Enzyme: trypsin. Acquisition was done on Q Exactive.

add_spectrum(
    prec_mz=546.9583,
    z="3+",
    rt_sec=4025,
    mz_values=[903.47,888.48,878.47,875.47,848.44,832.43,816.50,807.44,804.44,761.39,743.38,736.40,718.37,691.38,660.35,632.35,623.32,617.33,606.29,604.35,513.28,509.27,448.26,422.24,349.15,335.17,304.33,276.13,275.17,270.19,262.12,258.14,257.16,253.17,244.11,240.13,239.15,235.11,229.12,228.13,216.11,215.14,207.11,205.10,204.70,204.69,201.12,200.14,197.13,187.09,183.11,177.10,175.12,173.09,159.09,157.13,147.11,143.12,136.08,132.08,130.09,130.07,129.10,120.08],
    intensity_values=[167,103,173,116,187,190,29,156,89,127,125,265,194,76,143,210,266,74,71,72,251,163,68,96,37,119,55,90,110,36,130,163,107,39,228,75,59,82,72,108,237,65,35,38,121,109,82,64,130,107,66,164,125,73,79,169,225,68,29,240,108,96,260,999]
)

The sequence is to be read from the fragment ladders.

The precursor ion at m/z 546.9583 carries charge 3+, so its neutral mass is 1637.853 Da.

y ladder (C-terminus first), start = water + proton (19.018):
y1 147.11: +128.09 = K
y2 275.17: +128.06 = Q
y3 422.24: +147.07 = F
y4 509.27: +87.03 = S
y5 623.32: +114.05 = N
y6 736.40: +113.08 = L/I
y7 807.44: +71.04 = A
y8 878.47: +71.03 = A
From the final y ion to the full peptide (MH+): 760.39 = an open gap

b series, read from the N-terminus, starting from a proton (1.007):
b2 270.19: +269.18 = a gap (could be L/I + R, in either order)
b4 513.28: +243.09 = a gap (could be D + Q, or E + N, or G + W, in either order)
b5 660.35: +147.07 = F
b6 761.39: +101.04 = T
b7 832.43: +71.04 = A
b8 903.47: +71.04 = A

What the steps support is <gap 269.18><gap 243.09>FTAALNSFQK; they leave the rest open. L stands for leucine or isoleucine, which have the same mass.

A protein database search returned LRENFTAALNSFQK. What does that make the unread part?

The gap of 269.18 is LR, calculated 269.185.
The gap of 243.09 is EN, calculated 243.086.
Peptide mass: 1637.853 Da (calculated).

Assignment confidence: 0.99
Annotation: 147.11 y1+, 275.17 y2+, 422.24 y3+, 509.27 y4+, 623.32 y5+, 736.40 y6+, 807.44 y7+, 878.47 y8+, 270.19 b2+, 513.28 b4+, 660.35 b5+, 761.39 b6+, 832.43 b7+, 903.47 b8+, 129.10 y1-H2O+, 130.09 y1-NH3+, 257.16 y2-H2O+, 258.14 y2-NH3+, 606.29 y5-NH3+, 253.17 b2-NH3+, 743.38 b6-H2O+, 632.35 a5+, 804.44 a7+, 875.47 a8+, 173.09 TA internal, 200.14 LN-CO internal, 207.11 SF-CO internal, 228.13 LN internal, 235.11 SF internal, 262.12 NF internal, 276.13 FQ internal, 349.15 NSF internal, 120.08 Imm-F